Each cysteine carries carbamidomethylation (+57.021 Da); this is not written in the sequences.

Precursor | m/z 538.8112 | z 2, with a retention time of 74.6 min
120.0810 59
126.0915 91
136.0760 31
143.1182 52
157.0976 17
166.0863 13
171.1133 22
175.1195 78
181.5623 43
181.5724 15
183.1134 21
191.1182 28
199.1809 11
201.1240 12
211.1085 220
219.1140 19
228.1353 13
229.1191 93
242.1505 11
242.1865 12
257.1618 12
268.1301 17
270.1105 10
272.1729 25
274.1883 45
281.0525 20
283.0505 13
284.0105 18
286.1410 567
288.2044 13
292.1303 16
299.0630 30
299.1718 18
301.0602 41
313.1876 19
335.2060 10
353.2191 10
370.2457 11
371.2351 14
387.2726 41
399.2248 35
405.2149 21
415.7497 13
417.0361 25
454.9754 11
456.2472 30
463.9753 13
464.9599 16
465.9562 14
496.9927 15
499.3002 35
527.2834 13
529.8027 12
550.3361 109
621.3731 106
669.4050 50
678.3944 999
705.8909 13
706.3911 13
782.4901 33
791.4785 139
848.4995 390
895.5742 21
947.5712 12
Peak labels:
m/z 175.1195: y1 +R
m/z 678.3944: y5
m/z 791.4785: y6 +L
m/z 848.4995: y7 +G
m/z 947.5712: y8 +V
m/z 229.1191: b2 +EV
m/z 286.1410: b3 +G
m/z 399.2248: b4 +L
m/z 211.1085: b2-H2O
m/z 268.1301: b3-H2O
m/z 201.1240: a2
m/z 529.8027: p-H2O²⁺
m/z 157.0976: internal VG
m/z 171.1133: internal GL
m/z 405.2149: internal AYK[+42.0106]
m/z 126.0915: imm. K(ac)-NH3
m/z 136.0760: imm. Y
m/z 143.1182: imm. K(ac)
Plausible peptides:
#1 EVGLVAYK[+42.0106]R (low)
#2 EVGVLAYK[+42.0106]R (very low)

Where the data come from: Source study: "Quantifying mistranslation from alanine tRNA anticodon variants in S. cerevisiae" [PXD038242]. The analysed material came from Saccharomyces cerevisiae. Sample conditions: material: cells; medium: medium lacking leucine and uracil. Proteins were cut into peptides with trypsin. Tandem mass spectra were obtained on Orbitrap Eclipse by means of HCD fragmentation.